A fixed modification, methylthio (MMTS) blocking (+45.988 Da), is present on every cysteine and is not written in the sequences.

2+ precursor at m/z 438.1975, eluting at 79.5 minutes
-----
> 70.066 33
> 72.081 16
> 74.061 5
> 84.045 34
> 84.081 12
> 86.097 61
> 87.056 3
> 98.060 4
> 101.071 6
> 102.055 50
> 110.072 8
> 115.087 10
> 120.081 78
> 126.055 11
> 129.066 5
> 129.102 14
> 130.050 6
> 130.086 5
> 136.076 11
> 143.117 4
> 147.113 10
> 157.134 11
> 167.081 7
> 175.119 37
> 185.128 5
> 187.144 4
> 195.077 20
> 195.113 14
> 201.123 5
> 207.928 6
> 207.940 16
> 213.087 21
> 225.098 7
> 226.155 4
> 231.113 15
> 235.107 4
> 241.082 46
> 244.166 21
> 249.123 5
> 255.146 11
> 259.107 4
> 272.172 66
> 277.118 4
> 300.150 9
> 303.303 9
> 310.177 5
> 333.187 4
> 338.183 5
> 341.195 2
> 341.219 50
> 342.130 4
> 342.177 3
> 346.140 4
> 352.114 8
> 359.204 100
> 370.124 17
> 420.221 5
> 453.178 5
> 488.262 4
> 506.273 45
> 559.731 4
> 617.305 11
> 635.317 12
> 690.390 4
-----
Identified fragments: 359.20 y3+; 120.08 Imm-F; 272.17 y2+; 102.06 Imm-E; 241.08 b2+; 506.27 y4+; 175.12 y1+; 84.05 a1+; 70.07 Imm-P; 213.09 a2+; 370.12 b3+; 635.32 y5+; 617.31 y5-H2O+; 255.15 y2-NH3+; 352.11 b3-H2O+; 101.07 Imm-Q; 249.12 internal EF-CO; 235.11 internal FS; 259.11 internal EF-H2O; 342.13 a3+; 277.12 internal EF; 488.26 y4-H2O+; 342.18 y3-NH3+; 341.20 y3-H2O+
Hits:
#1 (pyro)-QEEFSPR (prob. 0.99)
Chemical formula: C38H54N10O14
Calculated mass: 874.3821 Da
Matched intensity: 59%
Bonds covered: 5 of 6
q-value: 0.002
From protein: Nuclear receptor corepressor 1 (Ncor1, Q60974)
Protein positions: 1118-1124
Taxon: Mus musculus
Residues the ladder does not order: Q1-E2

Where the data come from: Taxonomy: Mus musculus. Conditions of this sample: strain: TSGFP trophoblast stem cell line; material: trophoblast stem cells; genotype: Tbl1x-3xFlag overexpression; treatment: PD0325901; dose: 3 µM; extract: anti-FLAG co-immunoprecipitation of nuclear extract, on-bead digest; method: Q Exactive HF. The digest was prepared with trypsin. Fragmentation by HCD.